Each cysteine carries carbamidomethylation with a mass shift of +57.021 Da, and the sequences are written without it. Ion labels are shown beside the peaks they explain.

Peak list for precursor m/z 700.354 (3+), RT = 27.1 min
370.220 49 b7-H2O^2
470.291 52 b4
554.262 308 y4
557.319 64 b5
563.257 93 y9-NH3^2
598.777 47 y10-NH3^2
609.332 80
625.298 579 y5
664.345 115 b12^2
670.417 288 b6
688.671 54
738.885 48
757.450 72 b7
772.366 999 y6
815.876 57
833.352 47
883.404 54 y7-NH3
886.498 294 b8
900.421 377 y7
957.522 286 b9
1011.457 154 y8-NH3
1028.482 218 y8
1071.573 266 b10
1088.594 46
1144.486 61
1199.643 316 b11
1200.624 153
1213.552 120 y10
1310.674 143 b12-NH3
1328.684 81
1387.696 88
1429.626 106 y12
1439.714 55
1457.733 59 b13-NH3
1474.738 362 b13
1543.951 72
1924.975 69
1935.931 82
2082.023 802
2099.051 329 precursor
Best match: KIEVSISEANQQFASYER [99%]
Modified residues: none; Formula: C91H143N25O32; Matched intensity: 76%; Bond coverage: 11 of 17; Organism: Phytophthora nicotianae; Neutral mass: 2098.040 Da; Order not fixed by the main ion series: K1-V4, S15-R18

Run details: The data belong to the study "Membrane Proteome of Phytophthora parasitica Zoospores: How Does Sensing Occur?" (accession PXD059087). The sample was taken from Phytophthora nicotianae. Recorded for this sample: material: zoospore flagella membrane fraction; time: zoospore stage; medium: V8 liquid medium, then 2% water agar for 7 days, zoospores released in water; extract: membrane-enriched (Mem-PER), SDS-PAGE gel band in-gel tryptic digest. Proteins were cut into peptides with trypsin. Run on timsTOF Pro.